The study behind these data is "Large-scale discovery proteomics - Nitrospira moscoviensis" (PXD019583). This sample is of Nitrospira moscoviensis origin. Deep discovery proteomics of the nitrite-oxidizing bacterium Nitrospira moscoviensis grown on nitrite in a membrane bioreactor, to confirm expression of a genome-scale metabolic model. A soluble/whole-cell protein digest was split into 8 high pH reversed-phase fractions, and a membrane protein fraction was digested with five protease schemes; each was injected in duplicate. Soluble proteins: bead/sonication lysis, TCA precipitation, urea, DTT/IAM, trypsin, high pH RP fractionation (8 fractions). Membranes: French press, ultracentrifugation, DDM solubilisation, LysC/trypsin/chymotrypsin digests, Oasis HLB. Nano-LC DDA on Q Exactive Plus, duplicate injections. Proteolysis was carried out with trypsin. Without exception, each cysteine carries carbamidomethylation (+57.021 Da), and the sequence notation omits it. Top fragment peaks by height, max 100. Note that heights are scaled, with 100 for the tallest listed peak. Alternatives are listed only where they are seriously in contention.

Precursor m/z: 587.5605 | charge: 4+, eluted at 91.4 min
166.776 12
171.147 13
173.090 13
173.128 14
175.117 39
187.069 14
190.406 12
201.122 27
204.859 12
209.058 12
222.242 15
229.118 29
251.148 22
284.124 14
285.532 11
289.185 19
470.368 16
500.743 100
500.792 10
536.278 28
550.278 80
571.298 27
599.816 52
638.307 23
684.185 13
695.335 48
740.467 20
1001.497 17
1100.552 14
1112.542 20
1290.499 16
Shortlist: {"HVIHDPSVDVVVELIGGYEAAK": "90%"}
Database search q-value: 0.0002 | Source protein: Homoserine dehydrogenase (hom, A0A0K2GJN8) | Protein's organism: Nitrospira moscoviensis | Stretches of unproven order: H1-D9, V12-I15, G17-E19, A20-K22
Peaks accounted for:
| m/z | ion |
|---|---|
| 201.12 | y2-NH3 |
| 229.12 | internal VE |
| 251.15 | internal IH |
| 289.19 | y3 |
| 500.74 | b9++ |
| 550.28 | b10++ |
| 599.82 | b11++ |
| 638.31 | y6 |
| 695.34 | y7 |